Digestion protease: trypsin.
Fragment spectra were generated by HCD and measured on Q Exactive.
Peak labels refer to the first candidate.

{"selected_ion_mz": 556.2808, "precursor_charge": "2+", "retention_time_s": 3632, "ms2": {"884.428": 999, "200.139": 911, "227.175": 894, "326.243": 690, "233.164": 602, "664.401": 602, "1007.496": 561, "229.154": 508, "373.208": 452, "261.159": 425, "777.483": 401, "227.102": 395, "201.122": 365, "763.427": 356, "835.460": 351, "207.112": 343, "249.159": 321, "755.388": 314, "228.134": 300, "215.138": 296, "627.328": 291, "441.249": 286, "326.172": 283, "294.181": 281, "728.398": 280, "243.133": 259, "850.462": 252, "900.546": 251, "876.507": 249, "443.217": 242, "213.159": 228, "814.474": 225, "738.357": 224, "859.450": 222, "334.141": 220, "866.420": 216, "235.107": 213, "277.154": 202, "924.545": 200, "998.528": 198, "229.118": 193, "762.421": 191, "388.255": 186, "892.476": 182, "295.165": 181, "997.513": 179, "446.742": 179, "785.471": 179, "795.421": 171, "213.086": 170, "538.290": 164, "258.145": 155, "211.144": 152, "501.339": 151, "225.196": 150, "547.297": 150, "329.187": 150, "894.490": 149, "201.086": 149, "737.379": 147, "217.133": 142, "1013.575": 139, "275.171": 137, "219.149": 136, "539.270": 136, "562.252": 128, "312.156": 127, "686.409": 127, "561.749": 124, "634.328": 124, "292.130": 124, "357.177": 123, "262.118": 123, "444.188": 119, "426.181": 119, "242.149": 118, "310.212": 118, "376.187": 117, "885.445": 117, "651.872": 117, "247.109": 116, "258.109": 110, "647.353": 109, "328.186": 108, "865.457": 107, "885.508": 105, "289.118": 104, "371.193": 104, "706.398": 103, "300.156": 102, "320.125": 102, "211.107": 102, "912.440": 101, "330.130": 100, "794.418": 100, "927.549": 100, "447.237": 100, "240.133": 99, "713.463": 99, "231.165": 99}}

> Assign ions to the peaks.
200.139 -> a2, 211.107 -> b2-NH3, 228.134 -> b2, 277.154 -> y2-NH3, 294.181 -> y2, 357.177 -> b3, 371.193 -> int. LEQ, 441.249 -> y3, 444.188 -> int. EQW, 627.328 -> y4, 738.357 -> y5-NH3, 755.388 -> y5, 866.420 -> y6-H2O, 884.428 -> y6, 997.513 -> y7

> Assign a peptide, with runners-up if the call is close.
NLEQWFFK (confidence 99%)

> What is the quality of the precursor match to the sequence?
The calculated m/z is 556.2822, so the error is -2.5 ppm.

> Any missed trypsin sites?
Zero.

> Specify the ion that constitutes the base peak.
The peak at m/z 884.428 comes from y6, that is, the last 6 residues (EQWFFK), charge 1+.